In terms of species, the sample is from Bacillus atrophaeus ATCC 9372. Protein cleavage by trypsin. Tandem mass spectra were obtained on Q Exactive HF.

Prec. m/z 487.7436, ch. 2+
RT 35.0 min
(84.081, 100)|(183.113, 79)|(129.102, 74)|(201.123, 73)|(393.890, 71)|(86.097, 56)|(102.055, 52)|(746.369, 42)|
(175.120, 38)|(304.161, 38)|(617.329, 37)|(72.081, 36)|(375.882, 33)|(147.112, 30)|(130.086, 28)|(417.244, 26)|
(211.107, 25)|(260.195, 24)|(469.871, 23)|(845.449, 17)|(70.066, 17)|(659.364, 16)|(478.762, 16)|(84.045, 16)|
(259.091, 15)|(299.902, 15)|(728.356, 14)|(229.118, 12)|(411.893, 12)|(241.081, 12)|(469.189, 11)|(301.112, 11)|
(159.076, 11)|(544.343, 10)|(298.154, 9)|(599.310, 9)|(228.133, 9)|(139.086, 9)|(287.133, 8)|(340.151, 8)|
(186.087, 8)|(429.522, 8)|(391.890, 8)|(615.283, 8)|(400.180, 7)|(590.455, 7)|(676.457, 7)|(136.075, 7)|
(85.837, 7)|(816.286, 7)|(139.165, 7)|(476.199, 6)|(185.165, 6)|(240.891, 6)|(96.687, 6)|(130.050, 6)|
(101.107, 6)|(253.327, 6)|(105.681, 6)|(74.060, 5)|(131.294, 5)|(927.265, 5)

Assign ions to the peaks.
175.120 y1 +R, 304.161 y2 +E, 417.244 y3 +I, 617.329 y5 +EA, 746.369 y6 +E, 845.449 y7 +V, 229.118 b2 +EV, 287.133 y2-NH3, 599.310 y5-H2O, 728.356 y6-H2O, 211.107 b2-H2O, 340.151 b3-H2O, 469.189 b4-H2O, 102.055 a1, 201.123 a2, 72.081 immonium V, 84.045 immonium E-H2O, 86.097 immonium L/I

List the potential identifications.
EVEEAIER
Confidence: confident, 99%
Alternatives: none close

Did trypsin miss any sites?
Count: 0.

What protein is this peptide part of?
Aldehyde dehydrogenase (BATR1942_20665, A0ABN3ZJD4), residues 26 to 33.

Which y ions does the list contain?
y1, y2, y3, y5, y6 and y7.

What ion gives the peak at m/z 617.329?
The annotation at m/z 617.329 is y5, which stands for the last 5 residues (EAIER), charge 1+.